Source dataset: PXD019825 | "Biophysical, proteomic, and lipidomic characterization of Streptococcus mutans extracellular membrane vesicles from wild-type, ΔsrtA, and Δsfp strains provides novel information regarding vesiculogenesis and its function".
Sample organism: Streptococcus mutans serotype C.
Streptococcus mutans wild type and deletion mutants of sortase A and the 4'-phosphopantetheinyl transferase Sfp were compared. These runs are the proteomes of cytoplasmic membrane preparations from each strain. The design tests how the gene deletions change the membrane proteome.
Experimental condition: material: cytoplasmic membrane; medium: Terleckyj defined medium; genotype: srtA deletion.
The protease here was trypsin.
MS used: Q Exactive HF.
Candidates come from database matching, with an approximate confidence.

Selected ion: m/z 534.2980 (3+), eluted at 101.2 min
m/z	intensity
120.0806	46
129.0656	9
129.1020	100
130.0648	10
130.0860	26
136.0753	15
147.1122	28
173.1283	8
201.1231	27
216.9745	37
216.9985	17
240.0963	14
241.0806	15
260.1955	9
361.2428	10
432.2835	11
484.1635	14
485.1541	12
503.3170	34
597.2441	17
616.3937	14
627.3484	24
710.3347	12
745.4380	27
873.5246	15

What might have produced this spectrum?
QEEDILKEIAATLK
Match probability: 0.99
Not ruled out: -

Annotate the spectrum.
129.10 y1-18
130.09 y1-17
147.11 y1
240.10 b2-18
241.08 b2-17
260.20 y2
361.24 y3
432.28 y4
484.16 b4-18
485.15 b4-17
503.32 y5
597.24 b5-18
616.39 y6
710.33 b6-18
745.44 y7
873.52 y8

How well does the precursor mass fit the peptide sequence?
Calculated m/z 534.2979 implies an error of +0.1 ppm.

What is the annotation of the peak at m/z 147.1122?
m/z 147.1122 is y1: the last residue (K), charge 1+.

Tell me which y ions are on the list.
y1, y2, y3, y4, y5, y6, y7 and y8.

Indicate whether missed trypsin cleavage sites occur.
The peptide has 1, after K7.